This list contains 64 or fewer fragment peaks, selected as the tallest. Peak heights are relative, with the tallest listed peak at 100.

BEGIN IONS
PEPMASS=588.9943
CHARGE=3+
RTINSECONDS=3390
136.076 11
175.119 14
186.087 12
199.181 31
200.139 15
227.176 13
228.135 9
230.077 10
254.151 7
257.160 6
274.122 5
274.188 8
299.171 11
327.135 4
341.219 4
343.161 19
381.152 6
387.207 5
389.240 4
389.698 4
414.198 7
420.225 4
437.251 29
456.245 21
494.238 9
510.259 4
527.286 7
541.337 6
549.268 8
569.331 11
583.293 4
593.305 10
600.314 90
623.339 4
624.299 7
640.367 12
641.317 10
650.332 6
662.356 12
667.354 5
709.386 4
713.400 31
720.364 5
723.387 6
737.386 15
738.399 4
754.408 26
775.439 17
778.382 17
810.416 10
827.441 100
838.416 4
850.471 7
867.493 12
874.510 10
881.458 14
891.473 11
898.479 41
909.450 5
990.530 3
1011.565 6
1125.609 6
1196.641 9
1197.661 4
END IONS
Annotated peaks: 175.119 y(1) +R | 274.188 y(2) +V | 437.251 y(3) +Y | 600.314 y(4) +Y | 713.400 y(5) +I | 827.441 y(6) +N | 898.479 y(7) +A | 1011.565 y(8) +L | 1125.609 y(9) +N | 1196.641 y(10) +A | 227.176 b(2) +LI | 341.219 b(3) +N | 456.245 b(4) +D | 569.331 b(5) +I | 640.367 b(6) +A | 754.408 b(7) +N | 867.493 b(8) +L | 257.160 y(2)-NH3 | 420.225 y(3)-NH3 | 583.293 y(4)-NH3 | 810.416 y(6)-NH3 | 881.458 y(7)-NH3 | 623.339 b(6)-NH3 | 737.386 b(7)-NH3 | 850.471 b(8)-NH3 | 199.181 a(2) | 541.337 a(5) | 186.087 internal-AN | 200.139 internal-IN-CO | 228.135 internal-IN | 230.077 internal-ND | 299.171 internal-IAN | 327.135 internal-YY | 343.161 internal-IND | 414.198 internal-NDIA | 136.076 imm(Y)
Putative peptide: LINDIANLANIYYVR, firm
Mods: none
Elemental formula: C81H129N21O23
Theoretical neutral mass: 1763.9570 Da
Precursor error: +2.3 ppm
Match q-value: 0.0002
Source protein: UTP--glucose-1-phosphate uridylyltransferase (galU, B0M983)
Protein positions: 91-105

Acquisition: Organisms in this study: Anaerostipes caccae and Pseudoramibacter alactolyticus. Recorded for this sample: material: cells; time: mid-exponential phase. Protease for the digest: trypsin. The peptide ions were fragmented by HCD; the mass spectrometer was Q Exactive.